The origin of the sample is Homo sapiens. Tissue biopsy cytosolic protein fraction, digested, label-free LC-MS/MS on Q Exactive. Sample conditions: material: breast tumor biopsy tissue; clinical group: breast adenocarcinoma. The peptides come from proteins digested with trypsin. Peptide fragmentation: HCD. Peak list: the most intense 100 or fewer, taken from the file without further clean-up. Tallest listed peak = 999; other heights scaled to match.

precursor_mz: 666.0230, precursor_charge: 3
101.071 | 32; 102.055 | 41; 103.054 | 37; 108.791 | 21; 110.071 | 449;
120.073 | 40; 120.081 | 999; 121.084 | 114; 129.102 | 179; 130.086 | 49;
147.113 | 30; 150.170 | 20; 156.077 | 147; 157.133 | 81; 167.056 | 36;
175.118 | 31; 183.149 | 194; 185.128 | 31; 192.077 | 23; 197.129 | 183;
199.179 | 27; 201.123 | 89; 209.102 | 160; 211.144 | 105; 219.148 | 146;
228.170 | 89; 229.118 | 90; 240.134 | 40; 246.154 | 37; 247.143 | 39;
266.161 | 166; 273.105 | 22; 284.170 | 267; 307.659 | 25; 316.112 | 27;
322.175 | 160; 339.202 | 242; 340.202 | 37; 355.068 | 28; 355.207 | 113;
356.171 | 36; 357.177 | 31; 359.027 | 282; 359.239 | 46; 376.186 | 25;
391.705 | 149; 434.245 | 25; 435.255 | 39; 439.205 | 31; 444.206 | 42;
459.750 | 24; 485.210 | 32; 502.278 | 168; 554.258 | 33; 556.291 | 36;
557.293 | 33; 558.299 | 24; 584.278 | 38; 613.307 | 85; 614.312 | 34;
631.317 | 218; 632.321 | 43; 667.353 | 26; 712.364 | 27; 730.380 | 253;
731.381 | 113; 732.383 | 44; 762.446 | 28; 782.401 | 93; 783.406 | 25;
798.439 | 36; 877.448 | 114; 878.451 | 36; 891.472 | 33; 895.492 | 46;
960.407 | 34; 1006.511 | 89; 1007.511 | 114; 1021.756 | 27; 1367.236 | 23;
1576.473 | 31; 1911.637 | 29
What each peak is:
Imm-Q 101.07
Imm-E 102.06
Imm-H 110.07
Imm-F 120.08
Imm-F 13C 121.08
y1-H2O 129.10
y1-NH3 130.09
y1 147.11
int(LP-CO) 183.15
a2 197.13
int(DL-CO) 201.12
int(AH) 209.10
int(LP) 211.14
int(FV-CO) 219.15
int(DL) 229.12
int(FV) 247.14
y2-H2O 266.16
y2 284.17
int(AED) 316.11
b3 322.18
int(PLQ) 339.20
int(PLQ) 13C 340.20
y3 355.21
int(FAH) 356.17
int(DLF) 376.19
b4 435.26
int(KAED) 444.21
int(EFAH) 485.21
y4 502.28
y5-H2O 613.31
y5-H2O 13C 614.31
y5 631.32
y5 13C 632.32
y6-H2O 712.36
y6 730.38
y6 13C 731.38
y6 13C2 732.38
b7 762.45
y7 877.45
y7 13C 878.45
b8 891.47
b9 1006.51
Top candidate: [Gln->pyro-Glu]-QLPLQKAEDLFVEFAHK
Confidence: 0.99
PTMs: cyclisation to pyroglutamate on the N-terminus; Molecular formula: C94H142N22O26; Theoretical neutral mass: 1995.0466 Da; Precursor mass error: +0.3 ppm; Intensity explained: 73%; Source protein: Spectrin alpha chain, erythrocytic 1 (SPTA1, P02549); Protein positions: 2035-2051; Protein's organism: Homo sapiens; Order not fixed by the main ion series: Q1-P3, Q5-A7